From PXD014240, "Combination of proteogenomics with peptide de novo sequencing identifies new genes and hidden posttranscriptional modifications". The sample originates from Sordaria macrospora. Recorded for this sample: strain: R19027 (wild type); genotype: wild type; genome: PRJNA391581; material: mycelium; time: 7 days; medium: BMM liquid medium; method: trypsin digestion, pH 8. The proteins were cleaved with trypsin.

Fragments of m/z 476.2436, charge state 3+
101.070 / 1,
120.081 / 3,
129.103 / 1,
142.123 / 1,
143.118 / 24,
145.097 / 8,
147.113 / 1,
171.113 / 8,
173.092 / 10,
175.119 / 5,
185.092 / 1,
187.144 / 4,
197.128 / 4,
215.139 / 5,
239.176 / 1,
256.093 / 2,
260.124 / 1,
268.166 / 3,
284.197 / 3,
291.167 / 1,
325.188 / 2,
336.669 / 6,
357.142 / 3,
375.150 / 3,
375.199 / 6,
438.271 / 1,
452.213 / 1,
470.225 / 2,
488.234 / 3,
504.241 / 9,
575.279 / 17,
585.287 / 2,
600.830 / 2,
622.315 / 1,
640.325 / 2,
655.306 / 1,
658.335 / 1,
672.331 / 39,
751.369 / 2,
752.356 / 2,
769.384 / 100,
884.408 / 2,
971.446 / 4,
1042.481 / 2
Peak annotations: 769.384 -> y(7), 672.331 -> y(6), 143.118 -> a(2), 575.279 -> y(5), 173.092 -> int(TA), 504.241 -> y(4), 171.113 -> b(2), 145.097 -> int(TA-CO), 336.669 -> y(6)^2, 375.199 -> y(3), 215.139 -> int(IT), 175.119 -> y(1), 187.144 -> int(IT-CO), 197.128 -> int(IT-H2O), 971.446 -> y(9), 284.197 -> b(3), 375.150 -> int(TASD), 1042.481 -> y(10), 884.408 -> y(8), 752.356 -> y(7)-NH3, 640.325 -> b(7)-H2O, 751.369 -> y(7)-H2O, 658.335 -> b(7), 438.271 -> b(5)-H2O, 655.306 -> y(6)-NH3, 260.124 -> int(TAS)
Proposed peptides:
1) GIITASDPPAEAER, probability 99%
Modifications: none
Monoisotopic mass: 1425.7100 Da
Precursor mass error: -0.7 ppm
Explained intensity: 89%
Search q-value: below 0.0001
Species: Sordaria macrospora
Neutral mass: 1425.709 Da
Order not shown by the fragments: G1-I2, A12-E13